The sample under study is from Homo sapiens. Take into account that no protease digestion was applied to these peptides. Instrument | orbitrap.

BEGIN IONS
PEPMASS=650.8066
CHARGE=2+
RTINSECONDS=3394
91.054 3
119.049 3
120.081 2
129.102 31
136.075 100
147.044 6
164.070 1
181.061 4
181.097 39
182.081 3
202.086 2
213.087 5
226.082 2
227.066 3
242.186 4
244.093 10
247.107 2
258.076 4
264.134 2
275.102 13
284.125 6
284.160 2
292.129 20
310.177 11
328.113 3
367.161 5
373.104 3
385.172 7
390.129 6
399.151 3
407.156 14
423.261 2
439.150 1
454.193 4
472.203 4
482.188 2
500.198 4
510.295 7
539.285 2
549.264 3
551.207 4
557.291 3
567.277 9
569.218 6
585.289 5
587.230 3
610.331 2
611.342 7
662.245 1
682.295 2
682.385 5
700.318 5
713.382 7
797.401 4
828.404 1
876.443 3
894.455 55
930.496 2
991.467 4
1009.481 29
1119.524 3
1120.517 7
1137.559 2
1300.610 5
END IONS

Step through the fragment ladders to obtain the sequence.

With m/z 650.8066 and charge 2+, the precursor has a neutral mass of 1299.599 Da.

The y series is read from the C-terminus and starts from water plus a proton (19.018):
y1 182.081: +163.063 = Y
y2 310.177: +128.096 = K
y3 423.261: +113.084 = L/I
y4 510.295: +87.034 = S
y5 611.342: +101.047 = T
y6 682.385: +71.043 = A
y7 797.401: +115.016 = D
y8 894.455: +97.054 = P
y9 1009.481: +115.026 = D
y10 1137.559: +128.078 = Q
Whole peptide (MH+) minus the last y ion: 163.05 = Y

Here is the b series, read from the N-terminus and starting from a proton (1.007):
b2 292.129: +291.122 = a gap, perhaps Q + Y
b3 407.156: +115.027 = D
b? 1119.524: +712.368 = a gap, not read here
(MH+ - H2O) less the final b ion: 163.07 = Y

The match is the peptide YQDPDATSLKY. Its calculated mass is 1299.598 Da. The ladders do not distinguish L from I.

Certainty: very high
Labelled peaks: 182.081: y1 | 310.177: y2 | 423.261: y3 | 510.295: y4 | 611.342: y5 | 682.385: y6 | 797.401: y7 | 894.455: y8 | 1009.481: y9 | 1137.559: y10 | 292.129: b2 | 407.156: b3 | 1119.524: b10 | 164.070: y1-H2O | 876.443: y8-H2O | 991.467: y9-H2O | 1120.517: y10-NH3 | 275.102: b2-NH3 | 390.129: b3-NH3 | 264.134: a2 | 1300.610: prec | 213.087: internal DP | 242.186: internal LK | 244.093: internal QD | 284.125: internal PDA | 328.113: internal DPD | 385.172: internal PDAT | 399.151: internal DPDA | 472.203: internal PDATS | 585.289: internal PDATSL | 136.075: immonium Y